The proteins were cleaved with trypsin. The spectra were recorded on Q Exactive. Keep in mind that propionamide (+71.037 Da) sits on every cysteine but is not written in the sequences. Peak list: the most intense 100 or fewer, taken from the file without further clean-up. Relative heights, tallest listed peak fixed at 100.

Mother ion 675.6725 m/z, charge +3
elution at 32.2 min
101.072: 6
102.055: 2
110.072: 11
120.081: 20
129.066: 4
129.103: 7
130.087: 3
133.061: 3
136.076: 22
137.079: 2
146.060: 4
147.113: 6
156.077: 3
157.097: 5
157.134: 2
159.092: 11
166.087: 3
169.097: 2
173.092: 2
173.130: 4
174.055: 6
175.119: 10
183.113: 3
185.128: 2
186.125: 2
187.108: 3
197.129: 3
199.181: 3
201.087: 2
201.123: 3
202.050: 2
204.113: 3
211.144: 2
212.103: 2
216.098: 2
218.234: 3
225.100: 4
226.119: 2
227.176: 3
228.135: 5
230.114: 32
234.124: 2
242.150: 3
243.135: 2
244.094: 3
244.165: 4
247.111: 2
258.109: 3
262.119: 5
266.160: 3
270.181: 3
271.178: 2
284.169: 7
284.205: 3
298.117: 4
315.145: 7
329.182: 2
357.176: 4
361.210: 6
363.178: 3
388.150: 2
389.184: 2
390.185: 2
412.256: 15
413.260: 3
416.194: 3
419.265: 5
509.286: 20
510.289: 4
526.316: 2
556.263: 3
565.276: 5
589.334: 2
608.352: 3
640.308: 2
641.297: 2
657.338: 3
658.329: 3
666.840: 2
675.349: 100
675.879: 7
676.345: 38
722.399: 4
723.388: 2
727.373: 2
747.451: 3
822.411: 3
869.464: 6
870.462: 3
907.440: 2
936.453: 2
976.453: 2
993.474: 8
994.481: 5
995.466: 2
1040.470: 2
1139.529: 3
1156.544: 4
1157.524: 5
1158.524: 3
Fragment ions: 147.113 y1 +K, 284.169 y2 +H, 509.286 y4 +PQ, 608.352 y5 +V, 722.399 y6 +N, 869.464 y7 +F, 129.066 b2 +AG, 244.094 b3 +D, 565.276 b6 +ALH, 822.411 b9 +GSL, 936.453 b10 +N, 993.474 b11 +G, 1156.544 b12 +Y, 129.103 y1-H2O, 130.087 y1-NH3, 266.160 y2-H2O, 976.453 b11-NH3, 1139.529 b12-NH3, 101.072 a2, 216.098 a3, 357.176 GDAL internal, 363.178 PQH internal, 110.072 imm H, 120.081 imm F, 136.076 imm Y, 137.079 imm Y isotope, 510.289 y4 isotope, 870.462 y7 isotope, 994.481 b11 isotope
Interpretation: AGDALHGSLNGYFNVPQHK
Confidence: 99%
Monoisotopic mass: 2023.9864 Da
Precursor mass error: +4.6 ppm
Intensity explained: 30%
Bond coverage: 12 of 18
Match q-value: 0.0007
Neutral mass: 2023.996 Da
Order taken from the database: A1-G2, A4-H6, G7-L9, P16-Q17